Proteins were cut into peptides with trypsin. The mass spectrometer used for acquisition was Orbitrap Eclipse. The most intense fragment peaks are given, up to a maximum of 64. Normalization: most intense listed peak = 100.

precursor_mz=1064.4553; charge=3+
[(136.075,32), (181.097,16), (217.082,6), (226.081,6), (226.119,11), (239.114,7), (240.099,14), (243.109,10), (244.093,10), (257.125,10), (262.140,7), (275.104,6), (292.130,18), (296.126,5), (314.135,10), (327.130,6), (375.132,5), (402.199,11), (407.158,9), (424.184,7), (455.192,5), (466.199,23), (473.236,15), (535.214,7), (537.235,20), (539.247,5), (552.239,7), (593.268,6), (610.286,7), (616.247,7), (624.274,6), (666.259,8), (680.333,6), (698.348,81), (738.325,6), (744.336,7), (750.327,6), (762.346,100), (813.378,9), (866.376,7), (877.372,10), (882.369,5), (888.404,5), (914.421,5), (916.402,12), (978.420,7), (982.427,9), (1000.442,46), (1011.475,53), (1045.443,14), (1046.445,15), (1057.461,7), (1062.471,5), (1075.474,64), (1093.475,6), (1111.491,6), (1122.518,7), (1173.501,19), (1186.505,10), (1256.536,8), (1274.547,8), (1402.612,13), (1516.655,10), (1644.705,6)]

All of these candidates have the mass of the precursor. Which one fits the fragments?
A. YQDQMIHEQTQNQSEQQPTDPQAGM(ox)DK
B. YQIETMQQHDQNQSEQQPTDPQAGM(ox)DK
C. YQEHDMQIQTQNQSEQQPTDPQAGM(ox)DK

A, sequence YQDQMIHEQTQNQSEQQPTDPQAGM(ox)DK. The b and y ions that match come to 19 for A, 13 for B and 15 for C.

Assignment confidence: 0.99
Interpreted peaks:
136.075 → immonium Y
217.082 → int. SE
226.119 → int. QP
243.109 → int. QN
244.093 → int. QD
257.125 → int. QQ
262.140 → y2
275.104 → b2-NH3
292.130 → b2
296.126 → int. PTD-H2O
314.135 → int. PTD
375.132 → int. DQM
402.199 → y4-CH4SO
407.158 → b3
466.199 → y4
473.236 → y5-CH4SO
535.214 → b4
537.235 → y5
539.247 → int. PTDPQ
593.268 → y11-H2O++
610.286 → int. PTDPQA
666.259 → b5
698.348 → y7-CH4SO
744.336 → y7-H2O
750.327 → b12-NH3++
762.346 → y7
813.378 → y8-CH4SO
866.376 → b14++
877.372 → y8
888.404 → a7
914.421 → y9-CH4SO
916.402 → b7
978.420 → y9
1011.475 → y10-CH4SO
1045.443 → b8
1046.445 → b8 isotope
1057.461 → y10-H2O
1075.474 → y10
1173.501 → b9
1186.505 → y11-NH3
1256.536 → b10-H2O
1274.547 → b10
1402.612 → b11
1516.655 → b12
1644.705 → b13